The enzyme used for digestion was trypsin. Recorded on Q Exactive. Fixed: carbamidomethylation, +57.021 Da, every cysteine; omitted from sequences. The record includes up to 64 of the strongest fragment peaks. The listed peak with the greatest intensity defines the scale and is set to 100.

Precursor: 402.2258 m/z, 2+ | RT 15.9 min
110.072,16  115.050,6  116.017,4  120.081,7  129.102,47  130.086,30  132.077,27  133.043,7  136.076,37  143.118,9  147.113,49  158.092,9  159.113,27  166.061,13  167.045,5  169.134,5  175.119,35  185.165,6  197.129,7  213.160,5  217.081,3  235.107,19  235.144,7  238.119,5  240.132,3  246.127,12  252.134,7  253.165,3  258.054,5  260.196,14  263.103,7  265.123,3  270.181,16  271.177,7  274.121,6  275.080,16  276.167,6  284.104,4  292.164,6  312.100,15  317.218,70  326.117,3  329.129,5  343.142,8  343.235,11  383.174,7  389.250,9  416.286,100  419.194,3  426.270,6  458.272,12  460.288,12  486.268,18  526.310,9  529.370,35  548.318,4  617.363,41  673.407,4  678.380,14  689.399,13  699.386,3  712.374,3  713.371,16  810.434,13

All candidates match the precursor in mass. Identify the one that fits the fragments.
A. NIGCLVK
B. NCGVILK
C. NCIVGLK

Choice C, NCIVGLK.

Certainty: confident, 99%
Fragment assignments: 416.286 is y4+, 317.218 is y3+, 147.113 is y1+, 129.102 is y1-H2O+, 529.370 is y5+, 130.086 is y1-NH3+, 270.181 is int(IVG), 275.080 is b2+, 260.196 is y2+, 689.399 is y6+, 133.043 is imm. C(cam), 258.054 is b2-NH3+